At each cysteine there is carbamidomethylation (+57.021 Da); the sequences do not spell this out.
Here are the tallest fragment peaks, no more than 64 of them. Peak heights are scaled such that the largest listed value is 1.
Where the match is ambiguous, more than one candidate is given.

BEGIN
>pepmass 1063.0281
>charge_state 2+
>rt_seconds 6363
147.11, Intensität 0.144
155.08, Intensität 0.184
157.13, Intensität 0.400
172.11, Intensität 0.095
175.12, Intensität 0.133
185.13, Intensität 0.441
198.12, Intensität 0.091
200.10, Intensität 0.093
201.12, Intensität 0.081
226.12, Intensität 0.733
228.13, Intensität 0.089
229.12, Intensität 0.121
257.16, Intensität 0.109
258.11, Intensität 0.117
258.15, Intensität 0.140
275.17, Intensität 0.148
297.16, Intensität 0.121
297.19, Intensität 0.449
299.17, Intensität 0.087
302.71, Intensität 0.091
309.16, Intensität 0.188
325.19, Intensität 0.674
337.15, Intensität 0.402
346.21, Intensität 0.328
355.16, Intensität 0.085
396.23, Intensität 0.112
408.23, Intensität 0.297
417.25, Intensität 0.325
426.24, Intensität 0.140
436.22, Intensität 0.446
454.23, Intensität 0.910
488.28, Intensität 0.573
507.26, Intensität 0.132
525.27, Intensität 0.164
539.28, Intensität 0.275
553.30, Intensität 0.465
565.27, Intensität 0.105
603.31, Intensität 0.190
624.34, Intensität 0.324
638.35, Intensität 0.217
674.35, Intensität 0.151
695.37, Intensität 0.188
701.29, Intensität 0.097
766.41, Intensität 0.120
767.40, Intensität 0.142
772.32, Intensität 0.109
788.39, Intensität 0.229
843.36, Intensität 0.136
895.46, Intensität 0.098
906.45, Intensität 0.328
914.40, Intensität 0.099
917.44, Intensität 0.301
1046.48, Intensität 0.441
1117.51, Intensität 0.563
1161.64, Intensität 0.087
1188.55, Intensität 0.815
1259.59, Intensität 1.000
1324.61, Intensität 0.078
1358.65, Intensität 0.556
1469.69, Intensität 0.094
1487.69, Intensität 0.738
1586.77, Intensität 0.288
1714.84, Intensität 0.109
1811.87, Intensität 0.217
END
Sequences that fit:
1. ALEPGAVEVAAAEENADAAAQK (high)
Modifications: none
Molecular formula: C89H145N25O35
Theoretical neutral mass: 2124.0335 Da
Mass error: +3.8 ppm
Bond coverage: 19 of 21
From protein: Calponin homology domain-containing protein (chdp-1, P91027)
Position in protein: 173-194
Organism: Caenorhabditis elegans
Peptide ends: one end was not made by the enzyme
Residues the ladder does not order: A1-L2, G5-A6
Ion assignments: y1 147.11, internal-PG 155.08, a2 157.13, internal-AQ-CO 172.11, b2 185.13, internal-AQ 200.10, internal-VE-CO 201.12, internal-PGA 226.12, internal-GAV 228.13, internal-VE 229.12, y2-H2O 257.16, internal-ADA 258.11, y2-NH3 258.15, y2 275.17, internal-PGAV 325.19, y3 346.21, internal-EPGA 355.16, y4 417.25, internal-PGAVE 454.23, y5 488.28, b6 539.28, internal-PGAVEV 553.30, y6 603.31, b7 638.35, y7 674.35, b8 767.40, y8 788.39, y19++ 906.45, y9 917.44, y10 1046.48, y11 1117.51, y12 1188.55, y13 1259.59, y14 1358.65, y15-H2O 1469.69, y15 1487.69, y16 1586.77, y18 1714.84, y19 1811.87

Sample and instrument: Species in the dataset: Caenorhabditis elegans and Homo sapiens. The proteins were cleaved with trypsin. Fragment spectra were generated by HCD and measured on Q Exactive HF.